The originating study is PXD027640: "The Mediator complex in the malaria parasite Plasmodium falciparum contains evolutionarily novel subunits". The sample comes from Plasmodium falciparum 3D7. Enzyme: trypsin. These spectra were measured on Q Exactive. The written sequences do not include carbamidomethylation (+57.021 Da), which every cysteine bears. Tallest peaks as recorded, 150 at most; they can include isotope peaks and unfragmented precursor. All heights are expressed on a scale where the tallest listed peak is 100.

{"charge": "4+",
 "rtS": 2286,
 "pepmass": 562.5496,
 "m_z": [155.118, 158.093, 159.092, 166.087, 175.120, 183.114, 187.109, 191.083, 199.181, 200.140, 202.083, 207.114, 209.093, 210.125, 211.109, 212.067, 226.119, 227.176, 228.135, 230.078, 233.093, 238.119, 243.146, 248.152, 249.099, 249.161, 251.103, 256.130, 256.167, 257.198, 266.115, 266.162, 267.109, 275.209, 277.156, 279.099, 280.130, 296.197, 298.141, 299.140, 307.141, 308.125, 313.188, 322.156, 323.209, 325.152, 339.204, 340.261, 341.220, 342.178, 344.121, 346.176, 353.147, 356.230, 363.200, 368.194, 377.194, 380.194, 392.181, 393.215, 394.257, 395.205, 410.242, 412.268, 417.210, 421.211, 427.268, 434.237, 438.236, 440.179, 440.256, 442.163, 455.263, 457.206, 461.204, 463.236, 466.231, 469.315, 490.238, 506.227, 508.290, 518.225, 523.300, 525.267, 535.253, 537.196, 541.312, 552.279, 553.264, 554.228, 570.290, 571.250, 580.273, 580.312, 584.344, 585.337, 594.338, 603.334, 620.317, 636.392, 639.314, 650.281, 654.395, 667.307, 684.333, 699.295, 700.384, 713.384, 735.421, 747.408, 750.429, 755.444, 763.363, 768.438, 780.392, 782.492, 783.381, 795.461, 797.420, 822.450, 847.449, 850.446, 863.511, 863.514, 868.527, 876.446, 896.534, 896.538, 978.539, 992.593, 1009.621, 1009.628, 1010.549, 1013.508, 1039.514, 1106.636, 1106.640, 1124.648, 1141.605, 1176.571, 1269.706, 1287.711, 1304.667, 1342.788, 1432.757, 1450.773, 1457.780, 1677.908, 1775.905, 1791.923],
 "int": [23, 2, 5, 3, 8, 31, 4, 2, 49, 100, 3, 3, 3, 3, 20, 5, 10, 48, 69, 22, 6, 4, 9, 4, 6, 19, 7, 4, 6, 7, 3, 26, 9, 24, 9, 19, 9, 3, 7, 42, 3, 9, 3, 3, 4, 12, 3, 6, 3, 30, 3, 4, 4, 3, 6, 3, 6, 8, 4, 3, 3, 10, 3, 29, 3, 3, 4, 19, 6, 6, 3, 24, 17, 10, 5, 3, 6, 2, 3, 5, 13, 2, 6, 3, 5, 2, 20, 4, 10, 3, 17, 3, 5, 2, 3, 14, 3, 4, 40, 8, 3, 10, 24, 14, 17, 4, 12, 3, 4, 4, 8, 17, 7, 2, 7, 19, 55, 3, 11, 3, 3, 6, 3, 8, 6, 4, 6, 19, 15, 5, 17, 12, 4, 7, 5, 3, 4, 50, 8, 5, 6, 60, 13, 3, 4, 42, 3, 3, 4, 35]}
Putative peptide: NLNIDNIYYDLNKIEHKK
Est. probability: 99%
Chemical formula: C101H159N27O31
Calculated mass: 2246.1695 Da
Bond coverage: 15 of 17
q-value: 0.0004
Species: Plasmodium falciparum
Order not shown by the fragments: N1-L2
Ions assigned: 275.209: y2 +KK, 412.268: y3 +H, 541.312: y4 +E, 654.395: y5 +I, 782.492: y6 +K, 896.534: y7 +N, 1009.621: y8 +L, 1124.648: y9 +D, 1287.711: y10 +Y, 1450.773: y11 +Y, 1677.908: y13 +NI, 228.135: b2 +NL, 342.178: b3 +N, 455.263: b4 +I, 570.290: b5 +D, 684.333: b6 +N, 797.420: b7 +I, 257.198: y2-H2O, 394.257: y3-H2O, 523.300: y4-H2O, 440.256: y7-NH3++, 992.593: y8-NH3, 1106.636: y9-H2O, 1269.706: y10-H2O, 1432.757: y11-H2O, 1775.905: y14-NH3, 210.125: b2-H2O, 211.109: b2-NH3, 325.152: b3-NH3, 438.236: b4-NH3, 552.279: b5-H2O, 553.264: b5-NH3, 667.307: b6-NH3, 780.392: b7-NH3, 200.140: a2, 427.268: a4, 202.083: internal DN-CO, 230.078: internal DN, 243.146: internal NK, 249.099: internal EH-H2O, 249.161: internal IY-CO, 251.103: internal YD-CO, 266.162: internal HK, 267.109: internal EH, 277.156: internal IY, 279.099: internal YD, 341.220: internal LNI, 356.230: internal LNK, 377.194: internal EHK-H2O, 380.194: internal IEH, 392.181: internal YDL, 395.205: internal EHK, 442.163: internal YYD, 457.206: internal NIDN, 469.315: internal LNKI, 506.227: internal DNIY, 508.290: internal KIEH
Apparently also in the isolation window: LLIYWASTR/2 at m/z 561.82, with 175.120: y1, 227.176: b2, 340.261: b3, 363.200: y3, 434.237: y4, 620.317: y5, 783.381: y6